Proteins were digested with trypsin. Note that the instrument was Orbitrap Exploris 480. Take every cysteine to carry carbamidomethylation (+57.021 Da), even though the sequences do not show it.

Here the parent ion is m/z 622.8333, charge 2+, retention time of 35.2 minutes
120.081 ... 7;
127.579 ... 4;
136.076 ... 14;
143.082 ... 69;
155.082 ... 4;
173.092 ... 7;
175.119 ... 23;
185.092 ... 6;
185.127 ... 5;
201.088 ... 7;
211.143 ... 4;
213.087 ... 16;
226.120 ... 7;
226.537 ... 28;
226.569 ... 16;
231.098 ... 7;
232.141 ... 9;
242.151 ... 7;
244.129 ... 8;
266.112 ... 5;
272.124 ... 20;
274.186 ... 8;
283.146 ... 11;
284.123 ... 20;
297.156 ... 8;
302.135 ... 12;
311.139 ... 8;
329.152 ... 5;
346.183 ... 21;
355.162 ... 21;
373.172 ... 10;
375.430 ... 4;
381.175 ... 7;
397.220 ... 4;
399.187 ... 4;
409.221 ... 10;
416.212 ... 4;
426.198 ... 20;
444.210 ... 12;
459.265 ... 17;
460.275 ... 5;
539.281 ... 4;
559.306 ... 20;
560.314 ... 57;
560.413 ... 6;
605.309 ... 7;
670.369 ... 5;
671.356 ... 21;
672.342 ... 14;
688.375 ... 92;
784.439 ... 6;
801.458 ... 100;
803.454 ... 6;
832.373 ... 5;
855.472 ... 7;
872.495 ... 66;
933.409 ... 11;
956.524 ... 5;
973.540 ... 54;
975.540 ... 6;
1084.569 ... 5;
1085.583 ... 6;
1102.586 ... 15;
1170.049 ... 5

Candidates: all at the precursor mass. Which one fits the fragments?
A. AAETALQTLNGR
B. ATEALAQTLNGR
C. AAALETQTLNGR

Option A.

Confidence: 99%
Fragment assignments: 143.082 [b2]; 155.082 [int. TA-H2O]; 173.092 [int. TA]; 175.119 [y1]; 185.127 [int. AL]; 201.088 [int. AE]; 213.087 [int. ET-H2O]; 231.098 [int. ET]; 232.141 [y2]; 242.151 [int. LQ]; 244.129 [a3]; 272.124 [b3]; 284.123 [int. AET-H2O]; 302.135 [int. AET]; 346.183 [y3]; 355.162 [b4-H2O]; 373.172 [b4]; 416.212 [a5]; 426.198 [b5-H2O]; 444.210 [b5]; 459.265 [y4]; 539.281 [b6-H2O]; 560.314 [y5]; 670.369 [y6-H2O]; 688.375 [y6]; 784.439 [y7-NH3]; 801.458 [y7]; 855.472 [y8-NH3]; 872.495 [y8]; 956.524 [y9-NH3]; 973.540 [y9]; 1084.569 [y10-H2O]; 1102.586 [y10]